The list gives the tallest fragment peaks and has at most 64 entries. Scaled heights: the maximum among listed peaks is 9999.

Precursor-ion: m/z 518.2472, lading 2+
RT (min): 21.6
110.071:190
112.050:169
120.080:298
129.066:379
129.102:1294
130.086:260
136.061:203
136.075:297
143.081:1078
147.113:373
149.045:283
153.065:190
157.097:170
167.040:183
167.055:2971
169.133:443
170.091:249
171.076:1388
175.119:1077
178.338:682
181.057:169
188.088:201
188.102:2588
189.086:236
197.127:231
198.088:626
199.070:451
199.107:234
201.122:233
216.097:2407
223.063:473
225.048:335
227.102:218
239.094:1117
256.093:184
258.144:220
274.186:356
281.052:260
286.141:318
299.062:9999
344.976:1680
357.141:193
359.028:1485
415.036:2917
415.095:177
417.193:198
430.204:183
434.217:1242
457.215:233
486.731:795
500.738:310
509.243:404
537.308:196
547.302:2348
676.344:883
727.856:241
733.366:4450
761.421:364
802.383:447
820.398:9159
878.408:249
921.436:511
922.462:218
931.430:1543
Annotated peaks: y1+ (175.119), y2+ (274.186), y3+ (434.217), y4+ (547.302), y5+ (676.344), y6+ (733.366), y7+ (820.398), y8+ (921.436), b2+ (216.097), y3-NH3+ (417.193), y7-H2O+ (802.383), b2-H2O+ (198.088), b2-NH3+ (199.070), a2+ (188.102), parent-H2O++ (509.243), int. TS-H2O (171.076), int. TS (189.086)
Proposed peptides:
- NTSGELC(cam)VR [99%]
Modified residues: carbamidomethylation on C7; Chemical formula: C40H70N14O16S; Calculated monoisotopic mass: 1034.4815 Da; Precursor mass error: -1.6 ppm

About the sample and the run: Sample origin: Arabidopsis thaliana. Recorded for this sample: treatment: anti-FLAG immunoprecipitation. Digestion enzyme: trypsin. Instrument = Orbitrap Fusion Lumos; fragmentation = HCD.